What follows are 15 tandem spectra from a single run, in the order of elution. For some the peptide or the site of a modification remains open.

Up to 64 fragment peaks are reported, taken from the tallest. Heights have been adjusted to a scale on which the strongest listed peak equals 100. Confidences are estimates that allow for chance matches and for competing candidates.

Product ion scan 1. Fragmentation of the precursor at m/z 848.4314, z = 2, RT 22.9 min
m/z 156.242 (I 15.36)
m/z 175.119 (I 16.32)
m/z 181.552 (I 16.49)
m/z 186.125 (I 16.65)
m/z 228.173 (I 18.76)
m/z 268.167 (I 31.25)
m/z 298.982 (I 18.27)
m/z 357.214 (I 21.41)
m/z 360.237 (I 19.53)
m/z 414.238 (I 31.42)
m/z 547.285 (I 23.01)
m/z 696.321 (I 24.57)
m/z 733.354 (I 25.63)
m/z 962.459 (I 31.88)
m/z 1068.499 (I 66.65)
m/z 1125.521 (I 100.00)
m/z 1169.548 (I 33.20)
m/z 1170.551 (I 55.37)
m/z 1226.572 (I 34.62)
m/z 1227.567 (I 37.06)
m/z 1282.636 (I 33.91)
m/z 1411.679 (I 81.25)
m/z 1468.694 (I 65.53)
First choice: VKELTYQTEEDRK[Carbamidomethyl] (30%); else VKELTYQTE[Carbamidomethyl]EDRK (15%); else VKE[Carbamidomethyl]LTYQTEEDRK (10%); else [Carbamidomethyl]-VKELTYQTEEDRK (5%)
The fragments leave the site open.
What each peak is, assuming the first: 1125.521: y8; 1468.694: y11; 1227.567: y9 13C; 1226.572: y9; 962.459: y7; 733.354: y5; 357.214: b3; 360.237: y2; 228.173: b2; 186.125: y1-H2O

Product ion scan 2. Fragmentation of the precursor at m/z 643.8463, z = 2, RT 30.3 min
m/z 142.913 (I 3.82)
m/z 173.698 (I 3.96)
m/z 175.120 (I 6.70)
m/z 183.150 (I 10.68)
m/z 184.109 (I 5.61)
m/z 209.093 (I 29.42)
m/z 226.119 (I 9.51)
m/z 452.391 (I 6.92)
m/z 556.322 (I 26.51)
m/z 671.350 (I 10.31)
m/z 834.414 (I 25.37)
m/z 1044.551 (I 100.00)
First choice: NKPIYDGGAPVR (90%)
Precursor mass error: +0.1 ppm
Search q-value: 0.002
Source protein: Titin (Ttn, A2ASS6)
Taxon: Mus musculus
What each peak is: 1044.551: y10; 556.322: y6; 834.414: y8; 671.350: y7; 226.119: b2-NH3; 175.120: y1

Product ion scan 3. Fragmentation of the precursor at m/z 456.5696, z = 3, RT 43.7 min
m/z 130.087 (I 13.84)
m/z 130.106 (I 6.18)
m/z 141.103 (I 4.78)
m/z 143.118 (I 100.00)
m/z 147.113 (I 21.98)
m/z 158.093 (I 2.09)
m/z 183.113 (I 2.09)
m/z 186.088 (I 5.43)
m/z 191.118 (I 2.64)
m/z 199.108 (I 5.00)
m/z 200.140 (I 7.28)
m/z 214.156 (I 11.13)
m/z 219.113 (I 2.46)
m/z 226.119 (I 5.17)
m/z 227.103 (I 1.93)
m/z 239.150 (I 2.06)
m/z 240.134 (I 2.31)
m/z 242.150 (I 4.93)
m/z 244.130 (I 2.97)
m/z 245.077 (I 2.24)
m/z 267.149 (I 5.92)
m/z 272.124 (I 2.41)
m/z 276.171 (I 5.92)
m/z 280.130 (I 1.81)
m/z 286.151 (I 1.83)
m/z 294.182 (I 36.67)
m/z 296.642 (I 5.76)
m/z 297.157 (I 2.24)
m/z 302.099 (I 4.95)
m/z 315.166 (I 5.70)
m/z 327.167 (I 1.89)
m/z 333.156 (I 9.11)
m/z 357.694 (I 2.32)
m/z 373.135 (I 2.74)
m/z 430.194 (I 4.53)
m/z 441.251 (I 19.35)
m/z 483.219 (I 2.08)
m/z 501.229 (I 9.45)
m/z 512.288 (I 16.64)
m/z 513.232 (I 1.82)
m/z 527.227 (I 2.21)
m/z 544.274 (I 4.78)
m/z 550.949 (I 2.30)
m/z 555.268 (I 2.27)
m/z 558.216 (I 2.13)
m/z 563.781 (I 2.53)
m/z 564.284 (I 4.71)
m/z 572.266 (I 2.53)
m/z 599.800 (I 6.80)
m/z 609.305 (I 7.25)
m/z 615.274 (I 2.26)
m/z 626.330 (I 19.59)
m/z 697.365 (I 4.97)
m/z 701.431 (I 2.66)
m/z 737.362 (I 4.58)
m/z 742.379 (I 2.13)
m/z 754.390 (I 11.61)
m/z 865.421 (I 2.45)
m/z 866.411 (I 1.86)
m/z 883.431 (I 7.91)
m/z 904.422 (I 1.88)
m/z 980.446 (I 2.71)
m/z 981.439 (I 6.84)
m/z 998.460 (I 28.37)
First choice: [Carbamidomethyl]-IAKDEGANAFFK (75%)
What each peak is: 143.118: a1; 294.182: y2; 998.460: y9; 147.113: y1; 626.330: y5; 441.251: y3; 512.288: y4; 130.087: y1-NH3; 754.390: y7; 214.156: a2; 333.156: int. NAF; 883.431: y8; 200.140: int. AK; 609.305: y5-NH3; 981.439: y9-NH3; 276.171: y2-H2O; 315.166: int. AKD; 186.088: int. AN; 697.365: y6; 302.099: int. DEG; 242.150: b2; 737.362: y7-NH3; 430.194: int. KDEG; 244.130: int. KD; 373.135: int. DEGA; 980.446: y9-H2O; 191.118: int. AF-CO; 563.781: y10++; 219.113: int. AF; 865.421: y8-H2O; 555.268: y10-NH3++; 245.077: int. DE; 742.379: b7; 158.093: int. AN-CO; 327.167: b6-H2O++; 866.411: y8-NH3

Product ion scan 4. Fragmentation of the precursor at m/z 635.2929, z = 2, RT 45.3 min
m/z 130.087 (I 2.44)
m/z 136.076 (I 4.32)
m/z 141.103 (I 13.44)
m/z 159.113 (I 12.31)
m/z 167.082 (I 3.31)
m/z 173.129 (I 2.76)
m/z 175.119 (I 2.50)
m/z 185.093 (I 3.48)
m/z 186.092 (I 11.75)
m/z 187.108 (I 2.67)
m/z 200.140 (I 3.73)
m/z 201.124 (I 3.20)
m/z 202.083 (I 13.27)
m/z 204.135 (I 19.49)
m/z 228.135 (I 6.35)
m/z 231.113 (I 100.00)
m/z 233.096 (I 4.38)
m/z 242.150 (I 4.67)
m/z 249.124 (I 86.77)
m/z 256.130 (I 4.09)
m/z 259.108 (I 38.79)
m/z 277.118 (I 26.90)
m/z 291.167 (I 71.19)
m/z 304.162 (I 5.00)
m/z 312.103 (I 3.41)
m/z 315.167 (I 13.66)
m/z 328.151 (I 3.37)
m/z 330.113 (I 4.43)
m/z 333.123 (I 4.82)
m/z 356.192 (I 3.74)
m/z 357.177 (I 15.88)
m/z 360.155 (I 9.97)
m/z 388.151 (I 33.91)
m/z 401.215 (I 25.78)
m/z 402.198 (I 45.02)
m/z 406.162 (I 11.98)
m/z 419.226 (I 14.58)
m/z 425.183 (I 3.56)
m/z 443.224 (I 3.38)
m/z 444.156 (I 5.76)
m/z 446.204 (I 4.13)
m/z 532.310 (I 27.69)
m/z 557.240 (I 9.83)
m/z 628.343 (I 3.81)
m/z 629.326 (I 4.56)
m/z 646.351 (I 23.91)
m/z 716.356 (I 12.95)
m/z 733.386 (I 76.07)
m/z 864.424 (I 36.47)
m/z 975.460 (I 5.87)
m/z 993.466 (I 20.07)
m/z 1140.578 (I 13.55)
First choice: EFEMSQLQ[Deamidated]TR (85%); else EFEMSQ[Deamidated]LQTR (10%)
The fragments leave the site open.
Precursor mass error: +0.4 ppm
Source protein: Myosin, heavy polypeptide 13, skeletal muscle (Myh13, B1AR69)
Taxon: Mus musculus
What each peak is, assuming the first: 249.124: a2; 733.386: y6; 259.108: b2-H2O; 864.424: y7; 388.151: b3-H2O; 277.118: b2; 646.351: y5; 993.466: y8; 315.167: y5-NH3++; 716.356: y6-NH3; 406.162: b3; 975.460: y8-H2O; 242.150: int. QL; 629.326: y5-NH3; 628.343: y5-H2O; 175.119: y1

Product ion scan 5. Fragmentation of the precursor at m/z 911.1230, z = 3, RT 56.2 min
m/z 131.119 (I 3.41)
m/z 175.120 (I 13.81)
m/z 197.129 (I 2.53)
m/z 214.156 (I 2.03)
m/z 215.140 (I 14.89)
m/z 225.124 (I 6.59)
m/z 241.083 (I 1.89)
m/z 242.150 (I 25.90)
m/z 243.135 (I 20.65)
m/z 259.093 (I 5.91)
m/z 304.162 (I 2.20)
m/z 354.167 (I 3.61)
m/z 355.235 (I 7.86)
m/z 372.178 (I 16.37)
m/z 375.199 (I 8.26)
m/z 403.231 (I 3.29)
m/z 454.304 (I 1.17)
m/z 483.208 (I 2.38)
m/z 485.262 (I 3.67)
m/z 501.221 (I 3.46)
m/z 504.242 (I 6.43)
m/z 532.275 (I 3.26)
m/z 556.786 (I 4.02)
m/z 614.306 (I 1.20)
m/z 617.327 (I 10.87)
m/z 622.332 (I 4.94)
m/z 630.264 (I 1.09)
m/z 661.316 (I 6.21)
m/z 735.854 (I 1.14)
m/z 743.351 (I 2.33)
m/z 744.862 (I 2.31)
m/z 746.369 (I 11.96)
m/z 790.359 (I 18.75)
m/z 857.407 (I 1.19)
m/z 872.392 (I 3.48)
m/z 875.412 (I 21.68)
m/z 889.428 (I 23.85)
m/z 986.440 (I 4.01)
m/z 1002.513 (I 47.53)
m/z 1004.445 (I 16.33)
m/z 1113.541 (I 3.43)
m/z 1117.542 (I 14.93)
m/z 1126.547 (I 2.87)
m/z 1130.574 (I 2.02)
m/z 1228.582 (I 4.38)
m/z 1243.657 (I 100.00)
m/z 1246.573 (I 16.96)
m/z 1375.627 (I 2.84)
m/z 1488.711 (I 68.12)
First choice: unidentified

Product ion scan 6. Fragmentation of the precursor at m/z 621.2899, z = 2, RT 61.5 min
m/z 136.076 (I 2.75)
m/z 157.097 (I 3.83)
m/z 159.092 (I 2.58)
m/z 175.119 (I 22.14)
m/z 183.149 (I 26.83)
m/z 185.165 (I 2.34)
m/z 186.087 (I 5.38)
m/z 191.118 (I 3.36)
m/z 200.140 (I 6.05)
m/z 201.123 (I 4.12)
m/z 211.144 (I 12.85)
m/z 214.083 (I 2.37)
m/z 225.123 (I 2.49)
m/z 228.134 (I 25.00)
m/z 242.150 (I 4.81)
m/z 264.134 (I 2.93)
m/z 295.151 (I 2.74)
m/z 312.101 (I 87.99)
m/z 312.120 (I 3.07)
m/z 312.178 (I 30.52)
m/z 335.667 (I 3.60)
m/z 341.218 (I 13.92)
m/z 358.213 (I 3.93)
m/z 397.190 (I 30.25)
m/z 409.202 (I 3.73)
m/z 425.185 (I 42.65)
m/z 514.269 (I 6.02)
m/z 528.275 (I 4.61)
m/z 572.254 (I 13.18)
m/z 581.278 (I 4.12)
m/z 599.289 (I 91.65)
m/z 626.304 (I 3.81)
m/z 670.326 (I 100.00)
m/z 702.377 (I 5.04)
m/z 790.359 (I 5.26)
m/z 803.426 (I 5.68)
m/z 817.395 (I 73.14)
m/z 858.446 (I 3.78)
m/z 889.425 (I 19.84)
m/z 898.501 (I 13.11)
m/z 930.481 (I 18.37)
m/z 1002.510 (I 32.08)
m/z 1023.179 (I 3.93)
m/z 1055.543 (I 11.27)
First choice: C[Pyro-carbamidomethyl]APLFAGTEHR (75%)
What each peak is: 670.326: y6; 599.289: y5; 312.101: b3; 817.395: y7; 425.185: b4; 312.178: y2; 397.190: a4; 183.149: int. PL-CO; 175.119: y1; 930.481: y8; 572.254: b5; 211.144: int. PL; 514.269: y9++; 581.278: y5-H2O; 358.213: int. PLF; 409.202: y7++; 335.667: y6++; 295.151: y2-NH3

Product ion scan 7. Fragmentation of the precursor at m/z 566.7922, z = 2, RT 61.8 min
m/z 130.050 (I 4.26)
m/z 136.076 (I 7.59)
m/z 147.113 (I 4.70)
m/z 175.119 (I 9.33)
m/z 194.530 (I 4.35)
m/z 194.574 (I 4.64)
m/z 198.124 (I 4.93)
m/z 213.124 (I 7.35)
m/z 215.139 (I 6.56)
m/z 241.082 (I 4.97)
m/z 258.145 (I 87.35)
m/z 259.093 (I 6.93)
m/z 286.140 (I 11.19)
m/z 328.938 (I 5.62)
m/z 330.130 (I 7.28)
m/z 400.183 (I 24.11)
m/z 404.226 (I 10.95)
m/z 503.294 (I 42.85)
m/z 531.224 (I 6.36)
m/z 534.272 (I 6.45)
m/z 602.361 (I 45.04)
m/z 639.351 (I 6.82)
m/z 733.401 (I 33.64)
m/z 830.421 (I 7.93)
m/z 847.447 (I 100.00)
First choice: [Carbamidomethyl]-DLNMVVSAAR (70%)
What each peak is: 847.447: y8; 258.145: a2; 602.361: y6; 503.294: y5; 733.401: y7; 400.183: b3; 286.140: b2; 404.226: y4; 175.119: y1; 830.421: y8-NH3; 531.224: b4

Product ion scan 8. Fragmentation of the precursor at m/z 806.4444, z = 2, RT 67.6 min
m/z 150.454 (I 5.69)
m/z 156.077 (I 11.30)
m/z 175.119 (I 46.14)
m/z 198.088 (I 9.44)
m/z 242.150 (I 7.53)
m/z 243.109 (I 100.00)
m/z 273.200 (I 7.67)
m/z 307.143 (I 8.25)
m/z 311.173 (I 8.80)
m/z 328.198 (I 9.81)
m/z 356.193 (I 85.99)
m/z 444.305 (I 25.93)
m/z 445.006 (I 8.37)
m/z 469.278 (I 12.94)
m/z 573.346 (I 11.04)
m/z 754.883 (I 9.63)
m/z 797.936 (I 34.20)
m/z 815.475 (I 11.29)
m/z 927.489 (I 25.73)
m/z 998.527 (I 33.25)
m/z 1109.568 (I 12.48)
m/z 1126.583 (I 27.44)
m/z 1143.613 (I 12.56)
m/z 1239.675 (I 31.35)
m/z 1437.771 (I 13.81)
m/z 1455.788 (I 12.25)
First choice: [Carbamidomethyl]-GQILTKVDPNNTVR (40%)
What each peak is: 243.109: b2; 356.193: b3; 175.119: y1; 797.936: precursor-NH3++; 1239.675: y11-NH3; 1126.583: y10-NH3; 1437.771: b13; 469.278: b4; 1143.613: y10; 328.198: a3; 242.150: int. QI

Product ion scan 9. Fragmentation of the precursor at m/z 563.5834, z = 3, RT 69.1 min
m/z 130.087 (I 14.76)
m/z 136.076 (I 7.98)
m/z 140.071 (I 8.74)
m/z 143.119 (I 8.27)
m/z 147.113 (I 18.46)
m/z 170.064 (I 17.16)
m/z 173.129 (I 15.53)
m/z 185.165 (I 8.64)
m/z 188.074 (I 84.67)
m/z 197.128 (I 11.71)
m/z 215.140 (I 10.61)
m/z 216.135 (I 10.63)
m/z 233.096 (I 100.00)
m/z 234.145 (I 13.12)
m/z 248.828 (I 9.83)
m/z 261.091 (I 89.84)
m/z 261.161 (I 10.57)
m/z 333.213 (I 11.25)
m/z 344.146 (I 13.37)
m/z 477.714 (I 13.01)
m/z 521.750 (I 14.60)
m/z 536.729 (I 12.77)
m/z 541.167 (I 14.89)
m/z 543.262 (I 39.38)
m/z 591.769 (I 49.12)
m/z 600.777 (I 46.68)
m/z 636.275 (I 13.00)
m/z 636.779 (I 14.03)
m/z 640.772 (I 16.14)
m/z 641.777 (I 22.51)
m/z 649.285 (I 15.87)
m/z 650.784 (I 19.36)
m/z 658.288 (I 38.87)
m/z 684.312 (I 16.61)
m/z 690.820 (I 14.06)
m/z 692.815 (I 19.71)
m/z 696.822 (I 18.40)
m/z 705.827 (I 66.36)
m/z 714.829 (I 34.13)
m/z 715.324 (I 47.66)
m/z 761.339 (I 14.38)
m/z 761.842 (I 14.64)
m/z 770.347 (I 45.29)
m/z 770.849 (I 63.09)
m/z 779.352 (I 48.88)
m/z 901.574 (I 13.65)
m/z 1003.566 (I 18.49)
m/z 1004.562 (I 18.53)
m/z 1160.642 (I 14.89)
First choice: MEIDDLASNVETVSK, carrying a calcium ion in place of two protons (+37.947 Da) at an undetermined site (90%)
Source protein: Myosin-2 (Myh2, G3UW82)
Taxon: Mus musculus
What each peak is: 233.096: a2; 261.091: b2; 705.827: y13-H2O++; 591.769: y11-H2O++; 779.352: y14++; 600.777: y11++; 770.347: b7-H2O; 543.262: y10++; 658.288: y12++; 714.829: y13++; 147.113: y1; 649.285: y12-H2O++; 130.087: y1-NH3; 344.146: int. IDD; 234.145: y2; 477.714: y9-H2O++; 333.213: y3; 216.135: y2-H2O

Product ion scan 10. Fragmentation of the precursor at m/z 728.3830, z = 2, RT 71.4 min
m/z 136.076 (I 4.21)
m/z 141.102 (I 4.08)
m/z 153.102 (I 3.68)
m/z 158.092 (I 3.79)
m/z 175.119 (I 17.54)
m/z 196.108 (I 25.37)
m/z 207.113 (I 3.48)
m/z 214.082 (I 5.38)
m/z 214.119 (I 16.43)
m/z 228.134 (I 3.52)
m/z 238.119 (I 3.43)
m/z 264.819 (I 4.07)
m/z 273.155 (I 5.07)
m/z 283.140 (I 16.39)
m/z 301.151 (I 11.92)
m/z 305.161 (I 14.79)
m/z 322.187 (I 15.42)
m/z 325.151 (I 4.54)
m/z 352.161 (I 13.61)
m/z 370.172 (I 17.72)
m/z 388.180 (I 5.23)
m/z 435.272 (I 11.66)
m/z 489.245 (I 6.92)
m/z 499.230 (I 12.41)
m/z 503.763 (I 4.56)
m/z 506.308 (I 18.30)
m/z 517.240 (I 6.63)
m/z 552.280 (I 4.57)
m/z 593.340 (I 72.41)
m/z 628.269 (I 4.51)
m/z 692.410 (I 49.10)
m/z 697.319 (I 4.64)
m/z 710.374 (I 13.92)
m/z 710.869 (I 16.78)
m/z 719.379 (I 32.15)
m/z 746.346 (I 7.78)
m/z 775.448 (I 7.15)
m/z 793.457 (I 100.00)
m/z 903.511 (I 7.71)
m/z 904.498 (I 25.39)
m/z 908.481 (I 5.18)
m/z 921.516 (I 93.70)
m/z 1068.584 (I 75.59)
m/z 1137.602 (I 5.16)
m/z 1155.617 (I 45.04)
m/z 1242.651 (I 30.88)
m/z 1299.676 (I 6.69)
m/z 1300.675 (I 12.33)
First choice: K[Formyl]GSSFQTVSALFR (90%)
Precursor mass error: -0.2 ppm
What each peak is: 793.457: y7; 921.516: y8; 1068.584: y9; 593.340: y5; 692.410: y6; 1155.617: y10; 719.379: precursor-H2O++; 1242.651: y11; 196.108: b2-H2O; 506.308: y4; 370.172: b4-H2O; 175.119: y1; 214.119: b2; 283.140: b3-H2O; 322.187: y2; 305.161: y2-NH3; 301.151: b3; 435.272: y3; 746.346: b7-H2O; 903.511: y8-H2O; 775.448: y7-H2O; 1299.676: y12; 517.240: b5-H2O; 388.180: b4; 1137.602: y10-H2O; 273.155: a3; 158.092: y1-NH3

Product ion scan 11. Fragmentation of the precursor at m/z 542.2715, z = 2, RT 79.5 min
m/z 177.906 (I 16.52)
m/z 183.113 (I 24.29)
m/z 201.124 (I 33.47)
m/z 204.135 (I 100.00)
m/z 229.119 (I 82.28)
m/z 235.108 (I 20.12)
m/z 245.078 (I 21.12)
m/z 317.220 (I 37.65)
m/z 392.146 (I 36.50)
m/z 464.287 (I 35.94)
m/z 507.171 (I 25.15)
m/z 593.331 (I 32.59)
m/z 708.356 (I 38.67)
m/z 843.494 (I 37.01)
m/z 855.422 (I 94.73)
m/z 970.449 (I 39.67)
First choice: unknown

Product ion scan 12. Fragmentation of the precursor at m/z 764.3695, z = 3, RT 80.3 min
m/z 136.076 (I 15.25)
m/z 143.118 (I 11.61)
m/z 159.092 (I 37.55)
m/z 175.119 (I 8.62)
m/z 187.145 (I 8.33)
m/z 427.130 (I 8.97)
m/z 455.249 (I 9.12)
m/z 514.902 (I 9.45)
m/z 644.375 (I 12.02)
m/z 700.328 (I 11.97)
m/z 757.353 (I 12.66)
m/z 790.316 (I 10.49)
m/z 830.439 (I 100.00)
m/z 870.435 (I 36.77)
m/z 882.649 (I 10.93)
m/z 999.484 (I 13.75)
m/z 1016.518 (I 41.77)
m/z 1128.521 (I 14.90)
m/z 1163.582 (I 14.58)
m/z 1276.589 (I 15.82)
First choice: no confident match

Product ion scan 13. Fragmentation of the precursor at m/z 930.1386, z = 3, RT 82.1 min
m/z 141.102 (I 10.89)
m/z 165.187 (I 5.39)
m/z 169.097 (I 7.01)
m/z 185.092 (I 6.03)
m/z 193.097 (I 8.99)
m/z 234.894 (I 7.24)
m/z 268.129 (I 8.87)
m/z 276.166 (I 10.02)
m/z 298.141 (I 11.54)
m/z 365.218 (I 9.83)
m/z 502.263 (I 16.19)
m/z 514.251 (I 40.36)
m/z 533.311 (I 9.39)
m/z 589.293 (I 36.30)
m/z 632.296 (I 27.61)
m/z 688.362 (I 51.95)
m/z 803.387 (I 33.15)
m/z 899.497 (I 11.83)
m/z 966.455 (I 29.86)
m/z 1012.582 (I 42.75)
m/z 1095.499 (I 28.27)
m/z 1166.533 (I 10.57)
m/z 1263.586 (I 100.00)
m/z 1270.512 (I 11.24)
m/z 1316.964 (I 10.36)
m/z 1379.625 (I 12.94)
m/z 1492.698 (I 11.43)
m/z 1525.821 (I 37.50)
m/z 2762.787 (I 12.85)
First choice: [Carbamidomethyl]-YKPAPLATLPSTLDPAEYDVSPETR (25%)
What each peak is: 1263.586: y11; 688.362: y6; 1012.582: b9; 514.251: int. PSTLD; 1525.821: b14; 589.293: y5; 803.387: y7; 966.455: y8; 1095.499: y9; 632.296: y11++; 502.263: y4; 899.497: b8; 298.141: int. PAE; 141.102: int. PA-CO; 1166.533: y10; 276.166: y2; 193.097: a1; 169.097: int. PA; 185.092: int. PS

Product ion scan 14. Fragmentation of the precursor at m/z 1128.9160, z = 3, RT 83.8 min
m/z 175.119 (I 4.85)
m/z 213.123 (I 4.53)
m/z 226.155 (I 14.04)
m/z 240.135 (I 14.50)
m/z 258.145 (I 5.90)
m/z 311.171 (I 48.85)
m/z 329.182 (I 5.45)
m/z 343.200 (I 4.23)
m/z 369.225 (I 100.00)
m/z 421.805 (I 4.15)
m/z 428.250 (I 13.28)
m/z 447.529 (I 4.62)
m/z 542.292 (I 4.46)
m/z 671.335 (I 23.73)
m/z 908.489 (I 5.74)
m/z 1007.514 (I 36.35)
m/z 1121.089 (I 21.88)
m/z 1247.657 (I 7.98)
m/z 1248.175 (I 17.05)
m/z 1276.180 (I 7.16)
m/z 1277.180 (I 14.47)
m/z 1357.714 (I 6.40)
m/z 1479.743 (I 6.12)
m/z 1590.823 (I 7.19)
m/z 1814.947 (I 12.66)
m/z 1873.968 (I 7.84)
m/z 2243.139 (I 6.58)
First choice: [Carbamidomethyl]-VTAVNEYGPGVPTDIPKPVLASDPLSEPDPPR (40%)
What each peak is: 369.225: y3; 311.171: b3-H2O; 1007.514: y9; 671.335: b6; 1121.089: y21++; 240.135: b2-H2O; 226.155: int. PK; 428.250: b4; 1814.947: y17; 1247.657: y24++; 1276.180: y25++; 1357.714: y26++; 258.145: b2; 329.182: b3; 175.119: y1; 542.292: b5

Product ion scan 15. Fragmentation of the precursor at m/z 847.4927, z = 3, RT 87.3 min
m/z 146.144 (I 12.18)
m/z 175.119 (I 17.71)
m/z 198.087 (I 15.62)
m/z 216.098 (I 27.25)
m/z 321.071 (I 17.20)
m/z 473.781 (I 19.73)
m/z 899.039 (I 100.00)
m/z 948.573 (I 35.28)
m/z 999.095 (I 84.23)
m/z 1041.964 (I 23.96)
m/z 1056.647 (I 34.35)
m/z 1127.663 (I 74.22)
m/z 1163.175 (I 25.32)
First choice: NTAGSITVPITVIVLDRPGPPGPIR (90%)
Precursor mass error: +3.0 ppm
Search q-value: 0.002
Source protein: Titin (Ttn, A2ASS6)
Taxon: Mus musculus
What each peak is: 899.039: y17++; 999.095: y19++; 1127.663: y22++; 948.573: y18++; 216.098: b2; 1163.175: y23++; 473.781: y9++; 175.119: y1; 198.087: b2-H2O

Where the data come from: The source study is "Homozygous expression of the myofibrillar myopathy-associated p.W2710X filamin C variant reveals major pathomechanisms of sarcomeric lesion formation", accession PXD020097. Sample species: Mus musculus. Sample details: material: soleus muscle fiber sarcoplasm, laser-microdissected; extract: tryptic digest. Enzyme: trypsin. The measurements were made on Q Exactive.